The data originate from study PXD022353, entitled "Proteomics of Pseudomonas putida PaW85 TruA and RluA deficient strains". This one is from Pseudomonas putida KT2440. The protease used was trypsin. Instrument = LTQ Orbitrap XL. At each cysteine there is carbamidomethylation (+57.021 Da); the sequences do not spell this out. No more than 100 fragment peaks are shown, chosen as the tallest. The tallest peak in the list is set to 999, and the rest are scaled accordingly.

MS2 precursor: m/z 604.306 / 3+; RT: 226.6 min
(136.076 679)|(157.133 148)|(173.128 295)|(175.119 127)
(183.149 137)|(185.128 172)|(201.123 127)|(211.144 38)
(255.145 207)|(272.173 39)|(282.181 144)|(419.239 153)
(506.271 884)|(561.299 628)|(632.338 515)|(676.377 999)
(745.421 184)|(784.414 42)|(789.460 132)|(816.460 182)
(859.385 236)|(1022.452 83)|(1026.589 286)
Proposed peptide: LAAEMEVDYLAVSFPR
Assignment confidence: low, 55%
Alternatives: LAAEMDLDYLAVSFPR [very low, 35%]
More than one peptide fits the precursor and some of the fragments.
Fragment matches for the leading candidate:
136.08  imm. Y
157.13  a2+
175.12  y1+
185.13  b2+
255.15  y2-NH3+
272.17  y2+
419.24  y3+
506.27  y4+
676.38  y6+
789.46  y7+
859.39  b8+
1022.45  b9+